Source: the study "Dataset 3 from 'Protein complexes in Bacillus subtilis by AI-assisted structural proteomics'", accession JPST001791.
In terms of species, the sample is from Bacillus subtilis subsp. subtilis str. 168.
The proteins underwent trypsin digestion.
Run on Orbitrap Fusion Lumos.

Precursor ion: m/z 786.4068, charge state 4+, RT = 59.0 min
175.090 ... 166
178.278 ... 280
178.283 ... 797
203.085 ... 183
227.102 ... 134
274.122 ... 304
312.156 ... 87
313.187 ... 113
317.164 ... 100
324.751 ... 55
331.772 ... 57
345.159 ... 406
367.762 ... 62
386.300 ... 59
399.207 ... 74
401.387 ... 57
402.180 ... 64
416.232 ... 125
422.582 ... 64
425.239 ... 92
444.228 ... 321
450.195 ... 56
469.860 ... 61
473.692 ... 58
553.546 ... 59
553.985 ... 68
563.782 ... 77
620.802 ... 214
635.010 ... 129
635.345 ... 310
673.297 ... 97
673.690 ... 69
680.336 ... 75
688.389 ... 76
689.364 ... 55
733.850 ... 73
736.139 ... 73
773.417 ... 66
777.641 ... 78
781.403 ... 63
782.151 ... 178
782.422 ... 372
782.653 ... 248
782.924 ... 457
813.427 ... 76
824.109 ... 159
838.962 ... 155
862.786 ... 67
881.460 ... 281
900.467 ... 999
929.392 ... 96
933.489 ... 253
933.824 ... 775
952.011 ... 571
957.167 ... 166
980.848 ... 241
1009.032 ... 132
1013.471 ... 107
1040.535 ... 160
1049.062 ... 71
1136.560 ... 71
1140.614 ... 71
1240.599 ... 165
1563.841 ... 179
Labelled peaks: 175.090 is a2; 203.085 is b2; 227.102 is internal-PE; 274.122 is b3; 312.156 is internal-PVD; 317.164 is a4; 345.159 is b4; 416.232 is a5; 425.239 is internal-IPVD; 444.228 is b5; 563.782 is b12(2+); 620.802 is b13(2+); 635.010 is y17(3+); 673.297 is b8; 733.850 is b15(2+); 773.417 is y14-H2O(2+); 782.151 is precursor-NH3(4+); 782.422 is y14(2+); 782.924 is y14(2+) iso1; 824.109 is y22(3+); 838.962 is y15(2+); 881.460 is y24(3+); 900.467 is y25(3+); 933.489 is y26(3+); 933.824 is y26(3+) iso1; 952.011 is y17(2+); 957.167 is y27(3+); 980.848 is y28(3+); 1009.032 is y18(2+); 1013.471 is b11; 1040.535 is y9; 1240.599 is b13; 1563.841 is y14
Putative peptide: AMAAVGGDPDKINPEIPVDLVIDHSVQVDK
Assignment confidence: 90%
PTMs: none | Chemical formula: C137H224N36O46S | Precursor error: -1.1 ppm | Matched intensity: 69% | Cleavages seen: 12 of 29 | Protein's organism: Bacillus subtilis | Measured neutral mass: 3141.598 Da